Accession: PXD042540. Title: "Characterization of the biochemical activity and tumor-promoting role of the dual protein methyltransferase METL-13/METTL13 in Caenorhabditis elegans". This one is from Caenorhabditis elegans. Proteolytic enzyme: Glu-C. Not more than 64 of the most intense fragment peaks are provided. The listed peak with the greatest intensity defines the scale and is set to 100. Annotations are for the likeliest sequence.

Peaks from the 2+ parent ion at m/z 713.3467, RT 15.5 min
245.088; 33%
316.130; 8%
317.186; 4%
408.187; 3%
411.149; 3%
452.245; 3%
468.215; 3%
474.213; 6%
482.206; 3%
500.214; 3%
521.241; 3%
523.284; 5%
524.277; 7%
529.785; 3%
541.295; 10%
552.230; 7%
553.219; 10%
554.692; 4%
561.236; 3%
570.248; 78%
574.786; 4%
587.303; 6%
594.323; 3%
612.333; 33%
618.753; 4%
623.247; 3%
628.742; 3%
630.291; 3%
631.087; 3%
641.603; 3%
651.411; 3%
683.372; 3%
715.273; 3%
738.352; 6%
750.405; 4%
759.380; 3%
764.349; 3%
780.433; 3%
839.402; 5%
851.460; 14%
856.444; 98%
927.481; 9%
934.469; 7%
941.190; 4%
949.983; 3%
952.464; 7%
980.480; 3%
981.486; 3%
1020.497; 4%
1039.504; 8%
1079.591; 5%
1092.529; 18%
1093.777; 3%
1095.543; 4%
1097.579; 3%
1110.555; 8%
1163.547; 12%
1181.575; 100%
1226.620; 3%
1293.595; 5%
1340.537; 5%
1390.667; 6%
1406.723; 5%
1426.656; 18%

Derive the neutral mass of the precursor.
1424.679 Da, which is the difference m/z − 1.00728 multiplied by 2.

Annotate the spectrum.
y5: 474.213
y6: 587.303
y8: 759.380
y9: 856.444
y10: 927.481
b6: 570.248
b8: 738.352
b9: 839.402
b10: 952.464
b11: 1039.504
b12: 1110.555
b13: 1181.575
b4-17: 411.149
b6-17: 553.219
b10-18: 934.469
b12-18: 1092.529
b13-18: 1163.547
int PATLSA: 541.295

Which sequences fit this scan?
SNEPAAPATLSAAPE
Probability: 99%

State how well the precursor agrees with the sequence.
Expected m/z 713.3464; deviation +0.4 ppm.